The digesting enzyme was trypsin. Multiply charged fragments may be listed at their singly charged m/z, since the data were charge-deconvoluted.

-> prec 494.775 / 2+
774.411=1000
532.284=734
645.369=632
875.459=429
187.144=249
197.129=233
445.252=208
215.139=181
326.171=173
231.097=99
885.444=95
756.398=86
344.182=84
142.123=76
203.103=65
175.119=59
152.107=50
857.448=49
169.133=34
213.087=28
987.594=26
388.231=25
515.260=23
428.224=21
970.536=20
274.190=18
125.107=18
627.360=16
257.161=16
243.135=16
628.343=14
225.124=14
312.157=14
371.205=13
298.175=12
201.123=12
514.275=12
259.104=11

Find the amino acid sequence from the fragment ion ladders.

Since the precursor at m/z 494.775 has charge 2+, its neutral mass is 987.535 Da.

y series, C-terminal end first, starting from the mass of water plus a proton (19.018):
y1 175.119: +156.101 = R
y2 274.190: +99.071 = V
y3 388.231: +114.041 = N
y4 445.252: +57.021 = G
y5 532.284: +87.032 = S
y6 645.369: +113.085 = L/I
y7 774.411: +129.042 = E
y8 875.459: +101.048 = T
Delta (MH+ - last y): 113.08 = L/I

From a start of one proton (1.007), the b ions read from the N-terminal end:
b2 215.139: +214.132 = a gap consistent with L/I + T
b3 344.182: +129.043 = E

The matched peptide is LTELSGNVR, calculated mass 987.535 Da. Note that the steps do not separate L from I.

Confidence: secure
Peak labels:
| m/z | ion |
|---|---|
| 175.119 | y1 |
| 274.190 | y2 |
| 388.231 | y3 |
| 445.252 | y4 |
| 532.284 | y5 |
| 645.369 | y6 |
| 774.411 | y7 |
| 875.459 | y8 |
| 215.139 | b2 |
| 344.182 | b3 |
| 257.161 | y2-NH3 |
| 371.205 | y3-NH3 |
| 428.224 | y4-NH3 |
| 514.275 | y5-H2O |
| 515.260 | y5-NH3 |
| 627.360 | y6-H2O |
| 628.343 | y6-NH3 |
| 756.398 | y7-H2O |
| 857.448 | y8-H2O |
| 197.129 | b2-H2O |
| 326.171 | b3-H2O |
| 187.144 | a2 |
| 201.123 | int LS |
| 203.103 | int TE-CO |
| 213.087 | int TE-H2O |
| 225.124 | int EL-H2O |
| 231.097 | int TE |
| 243.135 | int EL |
| 259.104 | int SGN |